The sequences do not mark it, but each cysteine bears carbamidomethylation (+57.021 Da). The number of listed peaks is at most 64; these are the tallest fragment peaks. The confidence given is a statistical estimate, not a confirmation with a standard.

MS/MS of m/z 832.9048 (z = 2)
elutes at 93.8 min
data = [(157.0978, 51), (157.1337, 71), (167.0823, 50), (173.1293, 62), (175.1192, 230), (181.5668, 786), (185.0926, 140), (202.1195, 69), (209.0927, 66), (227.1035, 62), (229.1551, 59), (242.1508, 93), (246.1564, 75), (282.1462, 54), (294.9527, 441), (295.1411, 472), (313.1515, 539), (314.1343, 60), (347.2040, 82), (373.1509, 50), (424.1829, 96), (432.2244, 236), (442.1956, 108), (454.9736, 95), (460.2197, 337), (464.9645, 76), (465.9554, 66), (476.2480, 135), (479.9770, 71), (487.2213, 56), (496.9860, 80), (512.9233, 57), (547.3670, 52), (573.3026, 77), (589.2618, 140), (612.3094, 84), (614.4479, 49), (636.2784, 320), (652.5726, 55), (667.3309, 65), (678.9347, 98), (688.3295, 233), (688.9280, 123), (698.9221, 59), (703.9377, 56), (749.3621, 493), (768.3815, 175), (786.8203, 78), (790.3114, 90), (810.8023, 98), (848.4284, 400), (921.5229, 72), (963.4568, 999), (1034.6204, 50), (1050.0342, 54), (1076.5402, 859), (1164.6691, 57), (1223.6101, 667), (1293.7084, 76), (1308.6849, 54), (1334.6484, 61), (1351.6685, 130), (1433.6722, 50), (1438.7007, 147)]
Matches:
  [Acetyl]-SPSQFIDVLCETAR (prob. 85%)
Modified residues: acetylation on the N-terminus | Elemental formula: C71H113N19O25S | Monoisotopic mass: 1663.7876 Da | Precursor mass error: +4.5 ppm | Share of listed intensity explained: 67% | Bond coverage: 13 of 13 | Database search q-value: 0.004 | Protein: E3 ubiquitin-protein ligase TOM1 (TOM1, Q03280) | Protein positions: 1557-1570
Peak annotations:
175.1192,y1
246.1564,y2
347.2040,y3
476.2480,y4
636.2784,y5
749.3621,y6
848.4284,y7
963.4568,y8
1076.5402,y9
1223.6101,y10
612.3094,y10(2+)
1351.6685,y11
1438.7007,y12
768.3815,y13(2+)
227.1035,b2
314.1343,b3
442.1956,b4
589.2618,b5
1334.6484,y11-NH3
667.3309,y11-H2O(2+)
209.0927,b2-H2O
424.1829,b4-H2O
157.0978,internal-PS-CO
167.0823,internal-PS-H2O
185.0926,internal-PS
295.1411,internal-PSQ-H2O
313.1515,internal-PSQ
460.2197,internal-PSQF
573.3026,internal-PSQFI
688.3295,internal-PSQFID

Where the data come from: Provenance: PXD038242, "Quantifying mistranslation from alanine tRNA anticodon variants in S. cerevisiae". The sample analysed here came from Saccharomyces cerevisiae. Sample conditions: material: cells; medium: medium lacking leucine and uracil. Peptides were produced with trypsin as the protease. How were the spectra acquired? On Orbitrap Eclipse, using HCD.